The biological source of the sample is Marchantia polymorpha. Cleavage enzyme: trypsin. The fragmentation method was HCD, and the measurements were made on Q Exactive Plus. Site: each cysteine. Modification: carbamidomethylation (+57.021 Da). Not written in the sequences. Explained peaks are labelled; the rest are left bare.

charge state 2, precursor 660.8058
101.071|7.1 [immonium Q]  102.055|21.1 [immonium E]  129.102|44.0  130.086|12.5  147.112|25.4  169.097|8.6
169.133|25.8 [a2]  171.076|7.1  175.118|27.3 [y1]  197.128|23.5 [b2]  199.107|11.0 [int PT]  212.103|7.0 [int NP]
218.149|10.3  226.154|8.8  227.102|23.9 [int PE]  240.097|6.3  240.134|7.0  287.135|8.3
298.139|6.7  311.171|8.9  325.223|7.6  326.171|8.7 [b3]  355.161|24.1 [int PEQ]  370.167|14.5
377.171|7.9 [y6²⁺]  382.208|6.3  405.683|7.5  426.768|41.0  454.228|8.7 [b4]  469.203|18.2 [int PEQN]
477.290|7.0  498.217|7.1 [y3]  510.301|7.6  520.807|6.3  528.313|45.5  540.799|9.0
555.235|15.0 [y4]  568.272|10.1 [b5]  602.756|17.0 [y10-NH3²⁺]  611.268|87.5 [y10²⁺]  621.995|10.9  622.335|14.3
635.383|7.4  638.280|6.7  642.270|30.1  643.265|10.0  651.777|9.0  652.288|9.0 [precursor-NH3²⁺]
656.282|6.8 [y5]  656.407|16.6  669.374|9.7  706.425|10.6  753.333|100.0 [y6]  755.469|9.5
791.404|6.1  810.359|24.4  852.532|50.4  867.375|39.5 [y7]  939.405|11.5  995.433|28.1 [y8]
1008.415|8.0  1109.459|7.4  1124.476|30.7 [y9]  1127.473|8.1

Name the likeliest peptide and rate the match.
#1 VPEQNPTGCYR [secure]

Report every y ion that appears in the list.
y1, y3, y4, y5, y6, y7, y8, y9 and y10.